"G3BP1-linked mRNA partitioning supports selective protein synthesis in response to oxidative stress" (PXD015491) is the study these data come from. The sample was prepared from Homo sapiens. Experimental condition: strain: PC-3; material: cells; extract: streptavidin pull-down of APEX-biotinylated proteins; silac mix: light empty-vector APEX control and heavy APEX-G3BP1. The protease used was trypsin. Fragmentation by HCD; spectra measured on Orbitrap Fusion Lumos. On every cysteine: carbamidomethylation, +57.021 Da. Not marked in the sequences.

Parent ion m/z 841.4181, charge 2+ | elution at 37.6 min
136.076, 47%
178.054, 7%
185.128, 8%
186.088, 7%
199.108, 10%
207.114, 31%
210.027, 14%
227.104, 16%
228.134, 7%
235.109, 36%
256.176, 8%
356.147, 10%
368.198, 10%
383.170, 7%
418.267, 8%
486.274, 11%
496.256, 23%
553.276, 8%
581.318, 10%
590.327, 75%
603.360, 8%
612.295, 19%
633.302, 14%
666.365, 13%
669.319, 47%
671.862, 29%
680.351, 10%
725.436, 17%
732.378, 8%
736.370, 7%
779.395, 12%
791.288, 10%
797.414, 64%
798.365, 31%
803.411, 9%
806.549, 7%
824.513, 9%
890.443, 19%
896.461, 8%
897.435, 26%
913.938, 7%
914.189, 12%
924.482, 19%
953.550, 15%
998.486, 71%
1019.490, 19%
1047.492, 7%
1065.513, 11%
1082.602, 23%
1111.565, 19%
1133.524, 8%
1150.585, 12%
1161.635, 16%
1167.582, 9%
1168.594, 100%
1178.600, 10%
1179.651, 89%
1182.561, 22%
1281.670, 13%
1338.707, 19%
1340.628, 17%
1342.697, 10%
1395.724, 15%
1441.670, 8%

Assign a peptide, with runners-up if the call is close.
GAGTGGLGLTVEGPCEAK[+8.0142] (0.99)

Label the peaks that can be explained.
y11 (1168.594), y9 (998.486), y6 (669.319), y7 (798.365), y8 (897.435), b7-H2O (496.256), y10 (1111.565), y13 (1338.707), y5 (612.295), y14 (1395.724), b9-H2O (666.365), y12 (1281.670), y11-H2O (1150.585), b8-H2O (553.276), b6-H2O (383.170), b3 (186.088)

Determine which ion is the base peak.
The identity of the m/z 1168.594 peak is y11: the last 11 residues (GLTVEGPCEAK), charge 1+.

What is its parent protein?
Filamin-B (FLNB, O75369), residues 1067 to 1084; number of other genes with the same peptide: 1.

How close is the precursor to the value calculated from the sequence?
The m/z should be 841.4189 in theory, so the error is -0.9 ppm.

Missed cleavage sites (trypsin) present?
No site was missed.